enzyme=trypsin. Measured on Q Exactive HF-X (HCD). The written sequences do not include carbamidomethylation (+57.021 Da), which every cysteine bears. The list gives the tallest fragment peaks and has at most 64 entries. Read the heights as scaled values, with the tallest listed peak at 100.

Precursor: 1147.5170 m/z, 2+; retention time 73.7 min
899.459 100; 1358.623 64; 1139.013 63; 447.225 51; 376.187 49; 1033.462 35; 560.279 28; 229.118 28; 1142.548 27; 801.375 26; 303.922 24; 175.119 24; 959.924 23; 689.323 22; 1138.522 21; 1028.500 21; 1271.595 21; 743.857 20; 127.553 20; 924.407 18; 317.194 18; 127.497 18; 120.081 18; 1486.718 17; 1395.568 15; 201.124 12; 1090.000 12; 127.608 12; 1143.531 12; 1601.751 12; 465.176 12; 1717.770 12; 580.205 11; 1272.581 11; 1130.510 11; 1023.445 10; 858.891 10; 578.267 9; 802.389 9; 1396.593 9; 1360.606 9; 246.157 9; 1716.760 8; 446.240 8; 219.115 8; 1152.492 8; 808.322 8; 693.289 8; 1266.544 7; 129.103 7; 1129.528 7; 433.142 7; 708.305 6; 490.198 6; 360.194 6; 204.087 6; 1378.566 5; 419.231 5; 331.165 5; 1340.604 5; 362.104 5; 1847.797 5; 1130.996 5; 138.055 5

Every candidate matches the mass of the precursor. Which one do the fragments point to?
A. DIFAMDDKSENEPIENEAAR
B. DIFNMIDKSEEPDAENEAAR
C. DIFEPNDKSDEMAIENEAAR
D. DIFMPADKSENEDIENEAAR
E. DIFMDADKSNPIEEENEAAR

Select A (DIFAMDDKSENEPIENEAAR).

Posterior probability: 99%
Fragment matches:
| m/z | ion |
|---|---|
| 120.081 | F immonium |
| 175.119 | y1 |
| 201.124 | a2 |
| 219.115 | internal FA |
| 229.118 | b2 |
| 246.157 | y2 |
| 317.194 | y3 |
| 362.104 | internal MDD |
| 376.187 | b3 |
| 419.231 | a4 |
| 433.142 | internal AMDD |
| 446.240 | y4 |
| 447.225 | b4 |
| 490.198 | internal MDDK |
| 560.279 | y5 |
| 578.267 | b5 |
| 689.323 | y6 |
| 693.289 | b6 |
| 743.857 | y13^2 |
| 801.375 | y14^2 |
| 808.322 | b7 |
| 858.891 | y15^2 |
| 899.459 | y8 |
| 924.407 | y16^2 |
| 959.924 | y17^2 |
| 1023.445 | b9 |
| 1028.500 | y9 |
| 1033.462 | y18^2 |
| 1090.000 | y19^2 |
| 1138.522 | parent-H2O^2 |
| 1139.013 | parent-NH3^2 |
| 1142.548 | y10 |
| 1152.492 | b10 |
| 1266.544 | b11 |
| 1271.595 | y11 |
| 1340.604 | y12-H2O |
| 1358.623 | y12 |
| 1378.566 | b12-NH3 |
| 1395.568 | b12 |
| 1486.718 | y13 |
| 1601.751 | y14 |
| 1716.760 | y15 |
| 1717.770 | y15 M+1 |
| 1847.797 | y16 |